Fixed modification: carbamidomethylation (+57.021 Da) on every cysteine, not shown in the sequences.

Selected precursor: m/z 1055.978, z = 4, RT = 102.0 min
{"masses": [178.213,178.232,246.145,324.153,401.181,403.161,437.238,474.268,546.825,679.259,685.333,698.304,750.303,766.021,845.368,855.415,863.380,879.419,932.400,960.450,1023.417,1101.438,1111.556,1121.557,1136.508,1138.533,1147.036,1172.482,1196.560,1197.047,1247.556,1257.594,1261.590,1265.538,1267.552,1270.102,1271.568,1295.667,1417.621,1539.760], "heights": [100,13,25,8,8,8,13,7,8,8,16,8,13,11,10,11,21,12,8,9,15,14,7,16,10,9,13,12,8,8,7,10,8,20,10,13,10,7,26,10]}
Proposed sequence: ADDTFEALCIEPFSSPPELPDVMK(gg)PQDSGSSANEQAVQ (confidence 60%)
Matched peaks: 246.145 y2, 1417.621 y14, 679.259 b6, 863.380 b8, 1023.417 b9, 1265.538 b11, 845.368 b8-H2O, 324.153 internal-PPE, 437.238 internal-PPEL, 685.333 internal-PDVMK(gg)

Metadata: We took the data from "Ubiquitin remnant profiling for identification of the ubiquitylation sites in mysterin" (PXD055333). This sample is of Homo sapiens origin. Experimental condition: strain: HEK293T; material: cells; genotype: mysterin wild type overexpression; extract: K-ε-GG ubiquitin remnant peptide enrichment. Protease used: trypsin. The peptide ions were fragmented by HCD; the mass spectrometer was Orbitrap Fusion Lumos.